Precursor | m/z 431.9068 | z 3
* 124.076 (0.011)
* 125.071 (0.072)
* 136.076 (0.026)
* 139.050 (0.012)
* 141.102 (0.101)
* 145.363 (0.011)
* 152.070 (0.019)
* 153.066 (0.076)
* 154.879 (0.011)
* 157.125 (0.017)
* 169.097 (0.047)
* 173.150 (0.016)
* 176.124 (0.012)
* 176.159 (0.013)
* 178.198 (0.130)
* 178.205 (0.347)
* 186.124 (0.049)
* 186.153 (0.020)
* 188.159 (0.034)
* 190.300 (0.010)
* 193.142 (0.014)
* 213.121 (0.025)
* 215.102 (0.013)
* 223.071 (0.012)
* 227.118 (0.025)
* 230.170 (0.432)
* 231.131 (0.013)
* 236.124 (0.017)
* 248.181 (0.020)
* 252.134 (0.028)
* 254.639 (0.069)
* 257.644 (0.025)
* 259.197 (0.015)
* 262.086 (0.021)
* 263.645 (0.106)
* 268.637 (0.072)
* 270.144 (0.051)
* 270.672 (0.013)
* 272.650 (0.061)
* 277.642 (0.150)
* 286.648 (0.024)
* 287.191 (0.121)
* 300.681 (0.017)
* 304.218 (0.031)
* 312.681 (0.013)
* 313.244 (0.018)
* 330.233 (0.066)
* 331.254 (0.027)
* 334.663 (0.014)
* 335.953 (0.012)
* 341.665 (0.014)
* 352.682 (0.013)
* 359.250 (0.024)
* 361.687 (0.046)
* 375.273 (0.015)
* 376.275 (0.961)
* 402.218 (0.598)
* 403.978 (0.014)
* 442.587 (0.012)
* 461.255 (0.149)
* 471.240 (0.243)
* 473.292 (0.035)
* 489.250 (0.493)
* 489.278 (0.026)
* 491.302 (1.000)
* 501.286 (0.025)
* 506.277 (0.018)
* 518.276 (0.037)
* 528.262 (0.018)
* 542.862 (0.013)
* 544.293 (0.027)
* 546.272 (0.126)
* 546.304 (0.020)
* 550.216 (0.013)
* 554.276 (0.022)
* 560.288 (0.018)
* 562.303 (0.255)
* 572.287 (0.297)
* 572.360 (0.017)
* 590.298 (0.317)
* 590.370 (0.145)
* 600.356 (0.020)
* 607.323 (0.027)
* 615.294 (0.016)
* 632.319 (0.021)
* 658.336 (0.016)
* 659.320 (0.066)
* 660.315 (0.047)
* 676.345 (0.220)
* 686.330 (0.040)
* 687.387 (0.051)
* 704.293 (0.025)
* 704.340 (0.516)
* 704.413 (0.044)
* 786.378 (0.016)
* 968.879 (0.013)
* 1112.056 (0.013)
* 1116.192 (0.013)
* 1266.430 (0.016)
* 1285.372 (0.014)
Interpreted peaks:
- y1 +K(tmt), 376.275
- y2 +D, 491.302
- y3 +V, 590.370
- y4 +N, 704.413
- b1 +(tmt)-G, 287.191
- b2 +D, 402.218
- b3 +S, 489.250
- b4 +T, 590.298
- b5 +N, 704.340
- y1-17, 359.250
- y2-18, 473.292
- y3-18, 572.360
- y4-17, 687.387
- b3-18, 471.240
- b4-18, 572.287
- b5-18, 686.330
- b6-17, 786.378
- a1, 259.197
- a3, 461.255
- a4, 562.303
- a5, 676.345
- internal VD, 215.102
- intact tag, 230.170
Best hit: (tmt)-GDSTNVDK(tmt)
ID confidence: 0.99
Modifications: a TMT 6/10/11-plex tag on the N-terminus and a TMT 6/10/11-plex tag on K8
Formula: C48[13C]8H94N12[15N]2O20
Bonds covered: 7 of 7
Organism: Mus musculus
Observed mass: 1292.699 Da
Stretches of unproven order: none

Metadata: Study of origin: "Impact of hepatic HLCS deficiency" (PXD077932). Organism of origin: Mus musculus. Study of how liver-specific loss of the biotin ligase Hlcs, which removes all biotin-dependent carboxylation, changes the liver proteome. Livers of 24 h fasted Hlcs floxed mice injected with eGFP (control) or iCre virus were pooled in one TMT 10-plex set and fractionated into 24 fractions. Experimental condition: run type: fraction series; material: liver; genotype: Hlcs floxed; time: 24 h fasted; tmt mix: eGFP-injected control and iCre-injected Hlcs liver knockout; fraction: 22. For digestion, trypsin was used. The mass spectrometer used was Orbitrap Fusion Lumos, with HCD as the fragmentation method.